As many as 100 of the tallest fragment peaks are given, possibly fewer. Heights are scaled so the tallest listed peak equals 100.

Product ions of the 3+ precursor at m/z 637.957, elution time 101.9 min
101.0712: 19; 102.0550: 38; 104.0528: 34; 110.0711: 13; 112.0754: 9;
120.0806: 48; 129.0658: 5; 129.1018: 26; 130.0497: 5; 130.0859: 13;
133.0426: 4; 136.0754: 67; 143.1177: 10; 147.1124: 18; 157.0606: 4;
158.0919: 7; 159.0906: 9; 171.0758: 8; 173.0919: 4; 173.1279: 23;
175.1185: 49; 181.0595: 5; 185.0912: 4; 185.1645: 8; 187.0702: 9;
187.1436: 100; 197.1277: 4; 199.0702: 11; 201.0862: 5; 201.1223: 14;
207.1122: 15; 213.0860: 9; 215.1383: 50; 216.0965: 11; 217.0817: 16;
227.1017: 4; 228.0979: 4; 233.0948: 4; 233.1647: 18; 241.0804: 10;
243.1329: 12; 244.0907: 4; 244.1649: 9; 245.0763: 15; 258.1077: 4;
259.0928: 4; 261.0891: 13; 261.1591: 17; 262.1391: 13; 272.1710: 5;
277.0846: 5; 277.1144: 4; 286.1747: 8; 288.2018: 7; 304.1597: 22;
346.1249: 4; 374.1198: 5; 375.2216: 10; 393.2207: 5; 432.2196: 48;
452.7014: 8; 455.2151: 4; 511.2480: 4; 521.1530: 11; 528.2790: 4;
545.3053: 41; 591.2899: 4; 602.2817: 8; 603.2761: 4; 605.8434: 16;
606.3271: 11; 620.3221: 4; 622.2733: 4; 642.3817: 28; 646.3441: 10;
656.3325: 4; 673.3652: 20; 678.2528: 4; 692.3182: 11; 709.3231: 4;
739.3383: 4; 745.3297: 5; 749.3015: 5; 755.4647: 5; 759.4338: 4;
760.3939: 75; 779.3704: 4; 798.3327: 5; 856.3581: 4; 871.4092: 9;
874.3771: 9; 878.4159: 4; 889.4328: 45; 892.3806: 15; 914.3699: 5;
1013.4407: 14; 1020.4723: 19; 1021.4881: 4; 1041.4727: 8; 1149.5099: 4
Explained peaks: {"175.12": "y1", "304.16": "y2", "432.22": "y3", "545.31": "y4", "673.37": "y5", "760.39": "y6", "889.43": "y7", "1020.47": "y8", "1149.51": "y9", "215.14": "b2", "286.17": "b3", "892.38": "b9", "158.09": "y1-17", "528.28": "y4-17", "656.33": "y5-17", "197.13": "b2-18", "745.33": "b8-18", "874.38": "b9-18", "187.14": "a2", "199.07": "SE-18 internal", "216.10": "SQ internal", "217.08": "SE internal", "233.09": "EM-28 internal", "241.08": "EE-18 internal", "258.11": "QE internal", "259.09": "EE internal", "261.09": "EM internal", "346.12": "SEE internal", "101.07": "Imm-Q", "102.06": "Imm-E", "104.05": "Imm-M"}
Peptide matches: {"TLASSSSEEMESQLQER": "very strong, 99%"}
Formula: C75H126N22O34S
Monoisotopic mass: 1910.8528 Da
Explained intensity: 51%
Bonds covered: 11 of 16
Source protein: E3 ubiquitin-protein ligase BRE1A (RNF20, Q5VTR2)
Position in protein: 161-177
Protein's organism: Homo sapiens
Precursor neutral mass: 1910.849 Da

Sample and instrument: Sample organism: Homo sapiens. Sample details: material: colorectal tissue, microdissected cells (FFPE); clinical group: cancer. For these spectra the fragmentation method was HCD.